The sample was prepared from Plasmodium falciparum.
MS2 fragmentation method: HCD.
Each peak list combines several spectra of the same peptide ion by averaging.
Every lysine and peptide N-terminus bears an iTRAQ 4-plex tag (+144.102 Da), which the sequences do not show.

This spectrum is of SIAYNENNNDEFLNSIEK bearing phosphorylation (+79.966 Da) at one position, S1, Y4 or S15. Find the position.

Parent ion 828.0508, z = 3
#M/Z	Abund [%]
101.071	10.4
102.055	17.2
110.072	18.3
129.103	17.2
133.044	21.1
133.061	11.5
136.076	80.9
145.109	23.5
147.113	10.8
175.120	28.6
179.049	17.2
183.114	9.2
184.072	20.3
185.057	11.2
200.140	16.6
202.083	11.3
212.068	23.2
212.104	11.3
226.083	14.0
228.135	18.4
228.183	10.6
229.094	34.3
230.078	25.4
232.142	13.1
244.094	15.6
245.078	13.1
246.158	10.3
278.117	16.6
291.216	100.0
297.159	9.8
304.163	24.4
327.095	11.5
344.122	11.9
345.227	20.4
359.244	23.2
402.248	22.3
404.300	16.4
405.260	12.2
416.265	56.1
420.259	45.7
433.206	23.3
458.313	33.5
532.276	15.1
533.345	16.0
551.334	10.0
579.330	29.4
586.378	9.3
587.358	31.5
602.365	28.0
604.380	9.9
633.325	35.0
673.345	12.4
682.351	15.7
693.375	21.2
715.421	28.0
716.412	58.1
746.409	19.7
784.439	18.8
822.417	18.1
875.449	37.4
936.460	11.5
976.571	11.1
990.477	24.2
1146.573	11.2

Site assignment: S15 (SIAYNENNNDEFLNS(+79.97)IEK). There is a fit between b4 at 579.330, b5 at 693.375 and b6 at 822.417 and S15, and none between b4 at 579.330, b5 at 693.375 and b6 at 822.417 and Y4. S15 fits b3 at 416.265, b4 at 579.330 and b5 at 693.375; the alternative, S1, fails to.

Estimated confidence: 99%
Marked peaks:
imm(E): 102.055
imm(Y): 136.076
intact tag: 145.109
b1: 232.142
y1: 291.216
NND internal: 344.122
b2: 345.227
y2-H2O: 402.248
b3: 416.265
y2: 420.259
y3: 533.345
a4: 551.334
b4: 579.330
y4-H3PO4: 602.365
b5: 693.375
y5-H3PO4: 716.412
b6: 822.417
b7: 936.460
y7-H3PO4: 976.571